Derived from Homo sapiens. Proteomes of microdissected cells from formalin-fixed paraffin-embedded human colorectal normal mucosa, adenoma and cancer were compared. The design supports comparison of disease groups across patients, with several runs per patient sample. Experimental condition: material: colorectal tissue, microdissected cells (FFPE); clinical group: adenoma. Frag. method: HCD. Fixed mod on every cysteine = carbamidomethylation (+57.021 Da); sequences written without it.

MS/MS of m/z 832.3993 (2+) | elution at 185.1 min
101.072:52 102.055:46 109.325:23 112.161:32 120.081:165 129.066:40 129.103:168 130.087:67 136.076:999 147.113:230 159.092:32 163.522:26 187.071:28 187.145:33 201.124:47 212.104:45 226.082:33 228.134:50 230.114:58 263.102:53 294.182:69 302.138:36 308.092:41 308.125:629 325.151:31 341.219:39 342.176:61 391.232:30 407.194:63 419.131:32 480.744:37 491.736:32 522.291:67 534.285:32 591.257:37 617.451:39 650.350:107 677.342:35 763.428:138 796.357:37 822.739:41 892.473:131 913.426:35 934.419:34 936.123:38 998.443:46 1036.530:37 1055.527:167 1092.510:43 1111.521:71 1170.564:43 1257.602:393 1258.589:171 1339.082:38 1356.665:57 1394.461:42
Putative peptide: SGYVSDYELQDLFK [0.99]
Modified residues: none
Explained intensity: 69%
Backbone bonds with an ion: 10 of 13
From protein: Plastin-1 (PLS1, Q14651)
Order not fixed by the main ion series: S1-Y3, D11-L12
Peaks accounted for:
immonium Q	101.07
immonium E	102.06
immonium F	120.08
y1-H2O	129.10
y1-NH3	130.09
immonium Y	136.08
y1	147.11
y2	294.18
b3	308.13
b4	407.19
y4	522.29
y5	650.35
y6	763.43
y7	892.47
y8	1055.53
y9	1170.56
y10	1257.60
y11	1356.67